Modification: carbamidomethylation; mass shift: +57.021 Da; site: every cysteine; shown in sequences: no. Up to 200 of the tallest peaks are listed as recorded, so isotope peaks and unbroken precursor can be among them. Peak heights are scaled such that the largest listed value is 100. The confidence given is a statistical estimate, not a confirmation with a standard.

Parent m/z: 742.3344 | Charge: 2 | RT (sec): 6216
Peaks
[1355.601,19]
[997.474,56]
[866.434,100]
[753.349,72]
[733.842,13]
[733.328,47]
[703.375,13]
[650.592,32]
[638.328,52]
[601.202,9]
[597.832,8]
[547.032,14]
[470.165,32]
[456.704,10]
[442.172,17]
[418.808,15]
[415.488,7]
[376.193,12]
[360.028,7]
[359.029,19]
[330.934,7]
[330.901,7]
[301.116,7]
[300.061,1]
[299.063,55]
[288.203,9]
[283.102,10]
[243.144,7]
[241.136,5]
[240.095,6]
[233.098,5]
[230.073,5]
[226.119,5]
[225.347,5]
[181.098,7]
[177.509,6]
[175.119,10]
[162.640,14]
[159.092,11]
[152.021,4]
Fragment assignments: imm W = 159.092; y1 = 175.119; b3-H2O = 283.102; b3 = 301.116; y3 = 376.193; b4-NH3 = 470.165; b5-NH3 = 601.202; y5 = 638.328; parent-H2O²⁺ = 733.328; y6 = 753.349; y7 = 866.434; y8 = 997.474; y11 = 1355.601
Peptide call: QGDWMIDYVSNR
Posterior probability: 99%
Other candidates: none close
Modifications: none; Molecular formula: C64H94N18O21S; Monoisotopic mass: 1482.6562 Da; Error: -1.3 ppm; Matched intensity: 59%; Bond coverage: 8 of 11; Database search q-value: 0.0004; Measured neutral mass: 1482.654 Da; Residues the ladder does not order: G2-D3, Y8-V9, S10-N11

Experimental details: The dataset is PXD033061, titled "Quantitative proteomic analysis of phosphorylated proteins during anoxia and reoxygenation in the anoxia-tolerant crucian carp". The sample analysed here came from Carassius carassius. Experimental condition: material: brain; extract: phosphopeptides (TiO2 enrichment). Proteolytic enzyme: trypsin. Spectra were acquired on Q Exactive.